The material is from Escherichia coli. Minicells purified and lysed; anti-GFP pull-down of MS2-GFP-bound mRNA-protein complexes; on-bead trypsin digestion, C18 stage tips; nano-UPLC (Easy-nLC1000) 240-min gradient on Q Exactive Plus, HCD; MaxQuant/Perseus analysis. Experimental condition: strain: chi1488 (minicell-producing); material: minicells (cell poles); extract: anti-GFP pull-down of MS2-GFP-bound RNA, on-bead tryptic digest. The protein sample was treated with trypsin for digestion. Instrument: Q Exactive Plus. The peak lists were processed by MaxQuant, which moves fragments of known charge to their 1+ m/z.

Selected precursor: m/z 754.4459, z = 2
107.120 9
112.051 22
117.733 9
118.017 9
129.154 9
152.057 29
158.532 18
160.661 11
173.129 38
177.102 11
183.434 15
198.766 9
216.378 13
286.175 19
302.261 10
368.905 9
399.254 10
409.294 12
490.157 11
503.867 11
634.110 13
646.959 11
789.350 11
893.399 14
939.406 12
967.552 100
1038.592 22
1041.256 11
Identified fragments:
967.552,y9
1038.592,y10
286.175,b3
399.254,b4
Peptide: SVVIAAPADVSPLLR
Chance of being right: 90%
Modifications: none
Molecular formula: C68H118N18O20
Bonds covered: 4 of 14
Protein match: Flagellum-specific ATP synthase (fliI, P52612)
Observed mass: 1506.877 Da